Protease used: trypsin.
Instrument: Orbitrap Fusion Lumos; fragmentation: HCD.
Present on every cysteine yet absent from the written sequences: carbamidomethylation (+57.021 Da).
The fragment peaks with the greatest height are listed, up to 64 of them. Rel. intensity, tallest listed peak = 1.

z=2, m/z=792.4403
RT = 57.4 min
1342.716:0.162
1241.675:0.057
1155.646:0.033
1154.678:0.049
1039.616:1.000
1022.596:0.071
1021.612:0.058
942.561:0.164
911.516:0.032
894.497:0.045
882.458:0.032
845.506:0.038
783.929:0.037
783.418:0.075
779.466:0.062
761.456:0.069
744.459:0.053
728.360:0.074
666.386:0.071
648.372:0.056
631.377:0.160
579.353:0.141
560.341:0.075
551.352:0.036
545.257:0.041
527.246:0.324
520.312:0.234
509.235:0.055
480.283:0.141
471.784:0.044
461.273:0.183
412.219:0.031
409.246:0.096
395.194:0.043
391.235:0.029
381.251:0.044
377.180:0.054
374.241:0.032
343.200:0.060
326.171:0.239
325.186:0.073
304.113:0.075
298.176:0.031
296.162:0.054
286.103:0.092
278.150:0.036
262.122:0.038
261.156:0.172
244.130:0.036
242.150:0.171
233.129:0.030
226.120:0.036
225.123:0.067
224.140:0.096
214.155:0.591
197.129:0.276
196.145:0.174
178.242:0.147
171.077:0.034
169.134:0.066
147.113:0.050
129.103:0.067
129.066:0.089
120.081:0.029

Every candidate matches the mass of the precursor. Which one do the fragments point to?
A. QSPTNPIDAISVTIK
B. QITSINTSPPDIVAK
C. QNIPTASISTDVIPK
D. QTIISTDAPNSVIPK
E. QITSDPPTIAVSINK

QITSDPPTIAVSINK, option E. Compare the matched b and y ions: 2 for A, 5 for B, 2 for C, 3 for D and 17 for E.

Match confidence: very high
Fragment matches: 147.11 -> y1, 261.16 -> y2, 374.24 -> y3, 461.27 -> y4, 560.34 -> y5, 631.38 -> y6, 744.46 -> y7, 845.51 -> y8, 942.56 -> y9, 471.78 -> y9^2, 1039.62 -> y10, 520.31 -> y10^2, 1241.68 -> y12, 1342.72 -> y13, 242.15 -> b2, 343.20 -> b3, 545.26 -> b5, 129.10 -> y1-H2O, 244.13 -> y2-NH3, 1021.61 -> y10-H2O, 1022.60 -> y10-NH3, 224.14 -> b2-H2O, 225.12 -> b2-NH3, 325.19 -> b3-H2O, 326.17 -> b3-NH3, 412.22 -> b4-H2O, 527.25 -> b5-H2O, 214.16 -> a2, 783.93 -> parent-NH3^2, 278.15 -> int PPT-H2O, 286.10 -> int TSD-H2O, 296.16 -> int PPT, 304.11 -> int TSD, 409.25 -> int PPTI, 480.28 -> int PPTIA, 579.35 -> int PPTIAV